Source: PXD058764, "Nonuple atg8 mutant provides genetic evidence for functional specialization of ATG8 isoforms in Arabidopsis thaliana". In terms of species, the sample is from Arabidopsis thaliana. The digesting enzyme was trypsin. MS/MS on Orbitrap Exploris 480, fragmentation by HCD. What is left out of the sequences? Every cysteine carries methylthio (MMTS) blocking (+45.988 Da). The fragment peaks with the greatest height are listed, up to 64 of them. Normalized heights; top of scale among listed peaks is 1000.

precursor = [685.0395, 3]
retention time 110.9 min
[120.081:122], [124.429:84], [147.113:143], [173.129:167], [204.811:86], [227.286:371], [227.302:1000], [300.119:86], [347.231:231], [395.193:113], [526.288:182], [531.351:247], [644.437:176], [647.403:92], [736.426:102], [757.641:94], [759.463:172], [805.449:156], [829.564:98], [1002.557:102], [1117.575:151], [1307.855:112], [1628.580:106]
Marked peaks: 147.113 [y1 +K]; 347.231 [y3 +SL]; 531.351 [y5 +AI]; 644.437 [y6 +I]; 759.463 [y7 +D]; 1002.557 [y9 +DQ]; 1117.575 [y10 +D]; 526.288 [b5]; 736.426 [b7 +PI]; 395.193 [b4-H2O]; 805.449 [b8-H2O]; 300.119 [int. PDS]
Potential peptides:
1) LPDSLPISLDDQDIAISLK [almost certain]
PTMs: none | Molecular formula: C91H153N21O32 | Precursor mass error: -1.2 ppm | Measured neutral mass: 2052.097 Da | Order taken from the database: L1-L5, P6-I7, S8-L9, D11-Q12, A15-I16, S17-L18